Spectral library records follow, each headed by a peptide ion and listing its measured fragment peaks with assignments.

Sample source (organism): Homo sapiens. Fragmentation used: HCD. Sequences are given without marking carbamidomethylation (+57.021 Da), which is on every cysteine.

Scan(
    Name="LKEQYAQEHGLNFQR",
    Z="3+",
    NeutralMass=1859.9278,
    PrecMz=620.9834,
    Mz=np.array([129.066, 129.102, 130.086, 136.076, 147.113, 175.119, 204.134, 237.124, 240.098, 240.134, 242.187, 258.109, 265.118, 275.103, 286.139, 287.171, 293.114, 351.169, 363.166, 371.229, 378.693, 403.161, 410.692, 421.172, 422.207, 436.230, 450.246, 472.252, 474.199, 531.220, 536.249, 556.271, 559.215, 564.289, 577.948, 580.263, 583.288, 588.813, 589.268, 600.299, 619.320, 677.374, 681.831, 683.319, 706.282, 713.431, 734.395, 736.857, 737.351, 745.861, 756.379, 784.467, 792.865, 801.376, 810.383, 820.315, 820.386, 871.447, 874.426, 891.364, 1000.494, 1128.557, 1199.593, 1362.655]),
    h=np.array([365, 10000, 778, 2903, 1053, 1534, 1403, 377, 703, 595, 850, 1439, 754, 486, 517, 471, 848, 484, 469, 777, 531, 675, 975, 500, 360, 1431, 687, 457, 439, 447, 762, 538, 1490, 1077, 621, 395, 1298, 427, 2367, 976, 1329, 847, 1013, 1121, 510, 885, 3909, 537, 1447, 518, 736, 464, 361, 1072, 1592, 756, 891, 2063, 438, 842, 1390, 856, 1232, 594]),
    label=["", "", "", "immonium Y", "", "y1", "", "", "int EQ-H2O", "", "b2", "int EQ", "", "", "", "", "", "", "int QYA", "b3", "", "int EQY-H2O", "", "int EQY", "", "y7^2", "y3", "", "", "", "", "y9-NH3^2", "", "y4", "", "", "y14^3", "", "", "y10^2", "", "y5", "y11^2", "", "", "", "y6", "y12-H2O^2", "y12-NH3^2", "y12^2", "", "", "", "y13-H2O^2", "y13^2", "", "", "y7", "y14^2", "", "y8", "y9", "y10", "y11"]
)
Probability correct: 0.99